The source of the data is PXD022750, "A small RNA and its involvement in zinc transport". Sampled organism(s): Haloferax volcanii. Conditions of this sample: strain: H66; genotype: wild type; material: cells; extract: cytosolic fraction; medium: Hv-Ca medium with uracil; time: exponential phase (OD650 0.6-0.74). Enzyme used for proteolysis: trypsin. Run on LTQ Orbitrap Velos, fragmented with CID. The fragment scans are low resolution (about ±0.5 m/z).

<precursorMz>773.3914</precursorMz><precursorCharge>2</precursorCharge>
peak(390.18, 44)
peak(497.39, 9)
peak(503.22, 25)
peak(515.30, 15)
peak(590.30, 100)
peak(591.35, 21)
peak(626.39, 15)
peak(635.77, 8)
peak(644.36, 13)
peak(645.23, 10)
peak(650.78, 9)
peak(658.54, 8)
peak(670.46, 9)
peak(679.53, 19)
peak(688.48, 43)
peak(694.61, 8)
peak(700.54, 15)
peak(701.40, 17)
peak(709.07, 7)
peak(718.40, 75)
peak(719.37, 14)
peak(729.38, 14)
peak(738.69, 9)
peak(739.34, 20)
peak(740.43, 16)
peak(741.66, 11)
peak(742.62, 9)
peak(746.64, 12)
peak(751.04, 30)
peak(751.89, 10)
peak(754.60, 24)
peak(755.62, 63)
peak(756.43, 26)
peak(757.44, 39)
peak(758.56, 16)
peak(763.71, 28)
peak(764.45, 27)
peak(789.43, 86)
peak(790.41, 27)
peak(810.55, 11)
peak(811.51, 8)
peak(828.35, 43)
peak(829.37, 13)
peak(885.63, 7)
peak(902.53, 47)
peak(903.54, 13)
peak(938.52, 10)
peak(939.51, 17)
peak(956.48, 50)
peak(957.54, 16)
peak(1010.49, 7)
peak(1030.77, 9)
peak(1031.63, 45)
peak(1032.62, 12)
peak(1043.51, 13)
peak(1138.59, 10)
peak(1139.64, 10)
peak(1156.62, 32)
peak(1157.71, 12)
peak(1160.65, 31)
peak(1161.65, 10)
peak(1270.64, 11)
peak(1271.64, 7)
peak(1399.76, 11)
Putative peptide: GLSQEELAQSLNEK [secure]
Calculated mass: 1544.7682 Da
Mass error: +0.0 ppm
Explained intensity: 73%
Bond coverage: 11 of 13
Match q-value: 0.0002
Observed mass: 1544.768 Da
Interpreted peaks: 390.18 [y3], 503.22 [y4], 590.30 [y5], 718.40 [y6], 789.43 [y7], 902.53 [y8], 1031.63 [y9], 1160.65 [y10], 688.48 [y12^2+], 515.30 [b5], 644.36 [b6], 757.44 [b7], 828.35 [b8], 956.48 [b9], 1043.51 [b10], 1156.62 [b11], 1270.64 [b12], 1399.76 [b13], 701.40 [y6-NH3], 885.63 [y8-NH3], 626.39 [b6-H2O], 739.34 [b7-H2O], 938.52 [b9-H2O], 939.51 [b9-NH3], 1138.59 [b11-H2O], 1139.64 [b11-NH3], 729.38 [a7], 764.45 [precursor-H2O^2+], 591.35 [y5 isotope], 719.37 [y6 isotope], 758.56 [b7 isotope], 790.41 [y7 isotope], 829.37 [b8 isotope], 903.54 [y8 isotope], 957.54 [b9 isotope], 1032.62 [y9 isotope], 1157.71 [b11 isotope], 1161.65 [y10 isotope]